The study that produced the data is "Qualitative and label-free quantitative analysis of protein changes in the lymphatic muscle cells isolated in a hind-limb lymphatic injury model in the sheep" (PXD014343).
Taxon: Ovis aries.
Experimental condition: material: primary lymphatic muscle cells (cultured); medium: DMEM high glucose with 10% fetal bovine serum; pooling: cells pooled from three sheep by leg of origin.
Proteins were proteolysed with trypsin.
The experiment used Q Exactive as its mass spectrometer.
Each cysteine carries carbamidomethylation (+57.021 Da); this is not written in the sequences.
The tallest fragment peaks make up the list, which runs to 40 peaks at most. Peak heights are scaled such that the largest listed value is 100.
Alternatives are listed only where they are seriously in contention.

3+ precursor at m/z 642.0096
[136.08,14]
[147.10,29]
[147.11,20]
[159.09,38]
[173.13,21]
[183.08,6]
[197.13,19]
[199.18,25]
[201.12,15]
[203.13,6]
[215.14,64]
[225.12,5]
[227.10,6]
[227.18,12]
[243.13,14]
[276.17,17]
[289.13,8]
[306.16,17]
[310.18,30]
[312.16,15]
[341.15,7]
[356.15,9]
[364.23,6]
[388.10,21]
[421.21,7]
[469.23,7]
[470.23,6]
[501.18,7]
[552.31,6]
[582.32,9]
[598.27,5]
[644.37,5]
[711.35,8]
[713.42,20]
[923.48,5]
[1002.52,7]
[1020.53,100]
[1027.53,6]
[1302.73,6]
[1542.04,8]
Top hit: EISLWFKPEELIEYK
Certainty: 90%
Not ruled out: none close
Modifications: none
Molecular formula: C93H138N18O26
Calculated monoisotopic mass: 1923.0030 Da
Share of listed intensity explained: 70%
Source protein: Nucleoside diphosphate kinase (JEQ12_002946, A0A835ZYB4)
Precursor neutral mass: 1923.007 Da
Order not shown by the fragments: E1-I2, S3-K7, E9-L11, I12-E13
Peak identities:
[136.08,14] (immonium Y)
[147.10,29] (unknown)
[147.11,20] (y1)
[159.09,38] (immonium W)
[173.13,21] (internal IS-CO)
[183.08,6] (unknown)
[197.13,19] (unknown)
[199.18,25] (internal LI-CO)
[201.12,15] (internal IS)
[203.13,6] (unknown)
[215.14,64] (a2)
[225.12,5] (b2-H2O)
[227.10,6] (internal PE)
[227.18,12] (internal LI)
[243.13,14] (b2)
[276.17,17] (internal FK)
[289.13,8] (unknown)
[306.16,17] (unknown)
[310.18,30] (y2)
[312.16,15] (b3-H2O)
[341.15,7] (unknown)
[356.15,9] (internal PEE)
[364.23,6] (unknown)
[388.10,21] (unknown)
[421.21,7] (y3-H2O)
[469.23,7] (unknown)
[470.23,6] (unknown)
[501.18,7] (unknown)
[552.31,6] (y4)
[582.32,9] (internal PEELI)
[598.27,5] (unknown)
[644.37,5] (unknown)
[711.35,8] (internal PEELIE)
[713.42,20] (unknown)
[923.48,5] (y7)
[1002.52,7] (y8-H2O)
[1020.53,100] (y8)
[1027.53,6] (unknown)
[1302.73,6] (unknown)
[1542.04,8] (unknown)